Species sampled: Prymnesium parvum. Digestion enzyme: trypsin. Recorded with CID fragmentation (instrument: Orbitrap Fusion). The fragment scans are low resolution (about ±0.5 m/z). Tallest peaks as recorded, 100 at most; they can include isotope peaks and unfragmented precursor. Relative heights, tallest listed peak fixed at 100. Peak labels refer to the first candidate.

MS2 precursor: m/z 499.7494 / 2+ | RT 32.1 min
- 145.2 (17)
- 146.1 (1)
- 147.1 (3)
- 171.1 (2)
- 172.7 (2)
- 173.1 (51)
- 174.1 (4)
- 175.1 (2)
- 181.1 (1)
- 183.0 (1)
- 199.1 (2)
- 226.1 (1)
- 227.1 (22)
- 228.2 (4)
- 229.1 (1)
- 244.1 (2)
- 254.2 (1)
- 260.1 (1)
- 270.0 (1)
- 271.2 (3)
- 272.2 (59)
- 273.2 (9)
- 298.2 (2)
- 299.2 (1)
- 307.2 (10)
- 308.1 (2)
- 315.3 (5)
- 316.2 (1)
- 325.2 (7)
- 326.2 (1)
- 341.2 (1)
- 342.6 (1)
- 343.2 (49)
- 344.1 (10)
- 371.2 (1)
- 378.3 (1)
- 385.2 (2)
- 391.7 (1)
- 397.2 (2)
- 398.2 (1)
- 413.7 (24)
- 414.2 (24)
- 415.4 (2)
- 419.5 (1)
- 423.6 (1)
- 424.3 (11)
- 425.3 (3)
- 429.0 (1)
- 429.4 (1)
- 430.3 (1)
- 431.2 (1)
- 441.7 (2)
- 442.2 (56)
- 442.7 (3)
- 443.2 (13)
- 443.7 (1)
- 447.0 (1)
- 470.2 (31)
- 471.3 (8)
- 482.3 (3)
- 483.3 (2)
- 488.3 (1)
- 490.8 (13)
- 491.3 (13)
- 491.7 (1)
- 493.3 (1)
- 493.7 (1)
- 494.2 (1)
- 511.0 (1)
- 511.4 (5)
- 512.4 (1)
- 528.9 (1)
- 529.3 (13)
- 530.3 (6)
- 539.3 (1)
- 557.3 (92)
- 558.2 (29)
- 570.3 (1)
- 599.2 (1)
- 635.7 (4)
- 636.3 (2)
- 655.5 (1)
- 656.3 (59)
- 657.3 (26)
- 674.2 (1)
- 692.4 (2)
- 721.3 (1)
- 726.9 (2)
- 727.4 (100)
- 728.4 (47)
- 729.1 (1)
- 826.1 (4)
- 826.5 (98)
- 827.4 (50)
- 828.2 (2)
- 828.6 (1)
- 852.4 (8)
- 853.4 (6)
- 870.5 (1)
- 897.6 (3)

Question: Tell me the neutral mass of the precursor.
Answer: In daltons, 997.484, from (m/z − 1.00728) × 2.

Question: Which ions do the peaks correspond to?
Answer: 147.1 (y1 +K), 307.2 (y2 +C(cam)), 470.2 (y3 +Y), 557.3 (y4 +S), 656.3 (y5 +V), 727.4 (y6 +A), 826.5 (y7 +V), 413.7 (y7++), 173.1 (b2 +TA), 272.2 (b3 +V), 343.2 (b4 +A), 442.2 (b5 +V), 529.3 (b6 +S), 692.4 (b7 +Y), 852.4 (b8 +C(cam)), 325.2 (b4-H2O), 424.3 (b5-H2O), 511.4 (b6-H2O), 145.2 (a2), 315.3 (a4), 490.8 (precursor-H2O++), 471.3 (y3 M+1), 512.4 (b6-H2O M+1), 530.3 (b6 M+1), 558.2 (y4 M+1), 657.3 (y5 M+1), 728.4 (y6 M+1), 827.4 (y7 M+1)

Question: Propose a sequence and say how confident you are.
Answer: {"TAVAVSYC(cam)K": "99%"}

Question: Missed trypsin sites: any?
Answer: No missed sites.

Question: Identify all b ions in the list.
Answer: b2, b3, b4, b5, b6, b7 and b8.

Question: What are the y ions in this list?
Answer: y1, y2, y3, y4, y5, y6 and y7.

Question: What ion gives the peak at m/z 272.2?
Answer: m/z 272.2: b3, the first 3 residues (TAV), charge 1+.